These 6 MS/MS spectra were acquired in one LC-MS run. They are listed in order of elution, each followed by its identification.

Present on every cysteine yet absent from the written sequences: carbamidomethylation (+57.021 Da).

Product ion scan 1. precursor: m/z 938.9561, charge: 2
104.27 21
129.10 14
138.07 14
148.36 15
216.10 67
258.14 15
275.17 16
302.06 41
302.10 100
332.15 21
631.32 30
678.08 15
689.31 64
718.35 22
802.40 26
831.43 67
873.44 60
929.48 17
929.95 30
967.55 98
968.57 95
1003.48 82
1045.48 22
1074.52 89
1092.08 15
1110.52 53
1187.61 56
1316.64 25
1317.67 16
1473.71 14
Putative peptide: SQSEKELAGDLSGGNQQK selected as M+1 (secure, 99%)
Mods: none
Formula: C75H126N24O32
From protein: Heme ABC transporter ATP-binding protein (BSQ49_11375, A0A3Q8CAG3)
Location: 392-409
What each peak is:
104.27 21 = n/a
129.10 14 = y1-H2O
138.07 14 = n/a
148.36 15 = n/a
216.10 67 = b2
258.14 15 = y2-NH3
275.17 16 = y2
302.06 41 = n/a
302.10 100 = n/a
332.15 21 = n/a
631.32 30 = y6
678.08 15 = n/a
689.31 64 = b6
718.35 22 = y7
802.40 26 = b7
831.43 67 = y8
873.44 60 = b8
929.48 17 = n/a
929.95 30 = parent-NH3++
967.55 98 = n/a
968.57 95 = n/a
1003.48 82 = y10
1045.48 22 = b10
1074.52 89 = y11
1092.08 15 = n/a
1110.52 53 = n/a
1187.61 56 = y12
1316.64 25 = y13
1317.67 16 = n/a
1473.71 14 = n/a

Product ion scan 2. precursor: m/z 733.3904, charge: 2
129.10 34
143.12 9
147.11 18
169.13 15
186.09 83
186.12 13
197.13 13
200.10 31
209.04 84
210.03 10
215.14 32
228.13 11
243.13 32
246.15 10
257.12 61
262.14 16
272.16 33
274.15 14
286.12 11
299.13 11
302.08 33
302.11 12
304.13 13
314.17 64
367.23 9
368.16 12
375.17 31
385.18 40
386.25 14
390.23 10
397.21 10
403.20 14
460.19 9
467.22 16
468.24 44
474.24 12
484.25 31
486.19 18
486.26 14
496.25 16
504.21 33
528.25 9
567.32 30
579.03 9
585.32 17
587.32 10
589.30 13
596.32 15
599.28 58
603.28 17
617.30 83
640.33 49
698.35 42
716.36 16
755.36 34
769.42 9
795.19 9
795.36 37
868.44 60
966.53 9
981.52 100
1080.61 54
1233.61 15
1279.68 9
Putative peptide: ANAQVILDSYKDK selected as M+1 (secure, 99%)
Mods: none
Formula: C64H105N17O22
From protein: Malolactic enzyme (BSQ49_00010, A0A3S6QLT8)
Location: 240-252
What each peak is:
129.10 34 = y1-H2O
143.12 9 = n/a
147.11 18 = y1
169.13 15 = n/a
186.09 83 = b2
186.12 13 = n/a
197.13 13 = n/a
200.10 31 = n/a
209.04 84 = n/a
210.03 10 = n/a
215.14 32 = n/a
228.13 11 = n/a
243.13 32 = n/a
246.15 10 = n/a
257.12 61 = b3
262.14 16 = y2
272.16 33 = n/a
274.15 14 = n/a
286.12 11 = n/a
299.13 11 = n/a
302.08 33 = n/a
302.11 12 = n/a
304.13 13 = n/a
314.17 64 = n/a
367.23 9 = n/a
368.16 12 = b4-NH3
375.17 31 = n/a
385.18 40 = b4
386.25 14 = n/a
390.23 10 = y3
397.21 10 = n/a
403.20 14 = n/a
460.19 9 = n/a
467.22 16 = b5-NH3
468.24 44 = n/a
474.24 12 = n/a
484.25 31 = b5
486.19 18 = n/a
486.26 14 = n/a
496.25 16 = n/a
504.21 33 = n/a
528.25 9 = n/a
567.32 30 = n/a
579.03 9 = n/a
585.32 17 = n/a
587.32 10 = n/a
589.30 13 = n/a
596.32 15 = y10-NH3++
599.28 58 = n/a
603.28 17 = n/a
617.30 83 = n/a
640.33 49 = y5
698.35 42 = n/a
716.36 16 = n/a
755.36 34 = y6
769.42 9 = n/a
795.19 9 = n/a
795.36 37 = n/a
868.44 60 = y7
966.53 9 = n/a
981.52 100 = y8
1080.61 54 = y9
1233.61 15 = n/a
1279.68 9 = y11

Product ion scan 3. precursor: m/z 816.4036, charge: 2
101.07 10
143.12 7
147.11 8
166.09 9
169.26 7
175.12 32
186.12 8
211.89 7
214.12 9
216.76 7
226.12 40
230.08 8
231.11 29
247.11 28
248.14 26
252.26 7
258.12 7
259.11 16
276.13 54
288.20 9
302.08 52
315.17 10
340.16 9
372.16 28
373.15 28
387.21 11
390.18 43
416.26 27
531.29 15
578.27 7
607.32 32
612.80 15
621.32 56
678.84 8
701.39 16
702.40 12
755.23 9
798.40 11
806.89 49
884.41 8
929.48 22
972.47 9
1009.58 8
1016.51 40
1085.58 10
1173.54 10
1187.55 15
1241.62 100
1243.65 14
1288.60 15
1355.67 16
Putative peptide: QFNPQSNNGLDQIR selected as M+1 (secure, 99%)
Mods: none
Formula: C68H107N23O24
From protein: Isopentenyl-diphosphate delta-isomerase (fni, A0A3Q8CYF2)
Location: 19-32
What each peak is:
101.07 10 = a1
143.12 7 = n/a
147.11 8 = n/a
166.09 9 = n/a
169.26 7 = n/a
175.12 32 = y1
186.12 8 = n/a
211.89 7 = n/a
214.12 9 = n/a
216.76 7 = n/a
226.12 40 = int PQ
230.08 8 = n/a
231.11 29 = n/a
247.11 28 = n/a
248.14 26 = a2
252.26 7 = n/a
258.12 7 = b2-H2O
259.11 16 = b2-NH3
276.13 54 = b2
288.20 9 = y2
302.08 52 = n/a
315.17 10 = n/a
340.16 9 = int NPQ
372.16 28 = b3-H2O
373.15 28 = b3-NH3
387.21 11 = n/a
390.18 43 = b3
416.26 27 = y3
531.29 15 = y4
578.27 7 = n/a
607.32 32 = n/a
612.80 15 = y11-NH3++
621.32 56 = y11++
678.84 8 = n/a
701.39 16 = y6
702.40 12 = n/a
755.23 9 = n/a
798.40 11 = y7-NH3
806.89 49 = parent-H2O++
884.41 8 = n/a
929.48 22 = y8
972.47 9 = n/a
1009.58 8 = n/a
1016.51 40 = y9
1085.58 10 = n/a
1173.54 10 = n/a
1187.55 15 = n/a
1241.62 100 = y11
1243.65 14 = n/a
1288.60 15 = n/a
1355.67 16 = y12

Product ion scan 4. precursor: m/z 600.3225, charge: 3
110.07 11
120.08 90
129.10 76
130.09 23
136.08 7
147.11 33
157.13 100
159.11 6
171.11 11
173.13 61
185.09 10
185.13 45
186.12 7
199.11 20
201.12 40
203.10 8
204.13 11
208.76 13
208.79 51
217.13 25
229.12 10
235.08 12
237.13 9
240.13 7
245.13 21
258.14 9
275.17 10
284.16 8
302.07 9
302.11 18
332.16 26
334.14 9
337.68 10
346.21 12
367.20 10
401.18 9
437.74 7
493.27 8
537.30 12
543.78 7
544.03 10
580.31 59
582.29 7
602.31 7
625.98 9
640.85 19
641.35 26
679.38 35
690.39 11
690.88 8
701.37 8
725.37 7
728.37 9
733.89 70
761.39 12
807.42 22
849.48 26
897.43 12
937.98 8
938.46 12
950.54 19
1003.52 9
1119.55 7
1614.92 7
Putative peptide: ALM(ox)SVSDKTGLVSFAQK selected as M+1 (secure, 99%)
Mods: oxidation on M3
Formula: C78H132N20O26S
From protein: Bifunctional purine biosynthesis protein PurH (purH, A0A3Q8CX91)
Location: 4-20
What each peak is:
110.07 11 = n/a
120.08 90 = imm(F)
129.10 76 = y1-H2O
130.09 23 = y1-NH3
136.08 7 = n/a
147.11 33 = y1
157.13 100 = a2
159.11 6 = n/a
171.11 11 = int GL
173.13 61 = n/a
185.09 10 = n/a
185.13 45 = b2
186.12 7 = n/a
199.11 20 = n/a
201.12 40 = n/a
203.10 8 = n/a
204.13 11 = n/a
208.76 13 = n/a
208.79 51 = n/a
217.13 25 = n/a
229.12 10 = n/a
235.08 12 = int M(ox)S
237.13 9 = n/a
240.13 7 = n/a
245.13 21 = n/a
258.14 9 = y2-NH3
275.17 10 = y2
284.16 8 = n/a
302.07 9 = n/a
302.11 18 = n/a
332.16 26 = b3
334.14 9 = int M(ox)SV
337.68 10 = n/a
346.21 12 = y3
367.20 10 = n/a
401.18 9 = b4-H2O
437.74 7 = n/a
493.27 8 = y4
537.30 12 = n/a
543.78 7 = n/a
544.03 10 = n/a
580.31 59 = y5
582.29 7 = n/a
602.31 7 = n/a
625.98 9 = n/a
640.85 19 = y12++
641.35 26 = y12++ 13C
679.38 35 = y6
690.39 11 = y13++
690.88 8 = n/a
701.37 8 = n/a
725.37 7 = n/a
728.37 9 = n/a
733.89 70 = y14++
761.39 12 = n/a
807.42 22 = y15++
849.48 26 = y8
897.43 12 = n/a
937.98 8 = n/a
938.46 12 = n/a
950.54 19 = y9
1003.52 9 = n/a
1119.55 7 = n/a
1614.92 7 = n/a

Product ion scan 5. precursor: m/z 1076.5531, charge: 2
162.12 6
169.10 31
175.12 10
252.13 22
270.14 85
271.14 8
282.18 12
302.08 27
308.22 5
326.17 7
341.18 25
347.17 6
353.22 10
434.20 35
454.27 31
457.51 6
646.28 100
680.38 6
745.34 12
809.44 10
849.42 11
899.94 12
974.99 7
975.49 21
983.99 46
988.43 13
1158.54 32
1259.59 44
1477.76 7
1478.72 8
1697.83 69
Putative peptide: ALPATPVEITGLNEVPDSGDR selected as M+1 (secure, 99%)
Mods: none
Formula: C92H151N25O34
What each peak is:
162.12 6 = n/a
169.10 31 = int PA
175.12 10 = y1
252.13 22 = int PAT-H2O
270.14 85 = int PAT
271.14 8 = n/a
282.18 12 = b3
302.08 27 = n/a
308.22 5 = n/a
326.17 7 = int PVE
341.18 25 = n/a
347.17 6 = y3
353.22 10 = b4
434.20 35 = y4
454.27 31 = b5
457.51 6 = n/a
646.28 100 = y6
680.38 6 = n/a
745.34 12 = y7
809.44 10 = n/a
849.42 11 = y16++
899.94 12 = y17++
974.99 7 = y19-H2O++
975.49 21 = y19-NH3++
983.99 46 = y19++
988.43 13 = y9
1158.54 32 = y11
1259.59 44 = y12
1477.76 7 = n/a
1478.72 8 = n/a
1697.83 69 = y16

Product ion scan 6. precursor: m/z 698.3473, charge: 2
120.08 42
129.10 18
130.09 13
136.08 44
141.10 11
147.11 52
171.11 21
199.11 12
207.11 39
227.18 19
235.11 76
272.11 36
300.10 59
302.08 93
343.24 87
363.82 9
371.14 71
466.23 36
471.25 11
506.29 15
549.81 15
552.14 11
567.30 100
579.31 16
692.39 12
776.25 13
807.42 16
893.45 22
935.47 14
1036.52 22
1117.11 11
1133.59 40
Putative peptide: DFPTQDILN(deam)GFK (probable, 85%)
Mods: deamidation on N9
Formula: C64H94N14O21
From protein: DNA starvation/stationary phase protection protein (BSQ49_00505, A0A3S6QLT5)
Location: 127-138
What each peak is:
120.08 42 = imm(F)
129.10 18 = y1-H2O
130.09 13 = y1-NH3
136.08 44 = n/a
141.10 11 = n/a
147.11 52 = y1
171.11 21 = int PT-CO
199.11 12 = int PT
207.11 39 = n/a
227.18 19 = int IL
235.11 76 = a2
272.11 36 = n/a
300.10 59 = n/a
302.08 93 = n/a
343.24 87 = n/a
363.82 9 = n/a
371.14 71 = n/a
466.23 36 = y4
471.25 11 = n/a
506.29 15 = n/a
549.81 15 = n/a
552.14 11 = n/a
567.30 100 = y10++
579.31 16 = y5
692.39 12 = y6
776.25 13 = n/a
807.42 16 = y7
893.45 22 = n/a
935.47 14 = y8
1036.52 22 = y9
1117.11 11 = n/a
1133.59 40 = y10

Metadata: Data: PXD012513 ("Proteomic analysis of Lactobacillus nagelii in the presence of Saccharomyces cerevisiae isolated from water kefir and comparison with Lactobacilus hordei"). Experimental condition: organism: Liquorilactobacillus hordei; strain: TMW 1.1822; material: whole culture cells; treatment: none (single culture); time: 10 hour; medium: water kefir medium. The digestion used trypsin. The mass spectrometer used was Q Exactive HF, with HCD as the fragmentation method.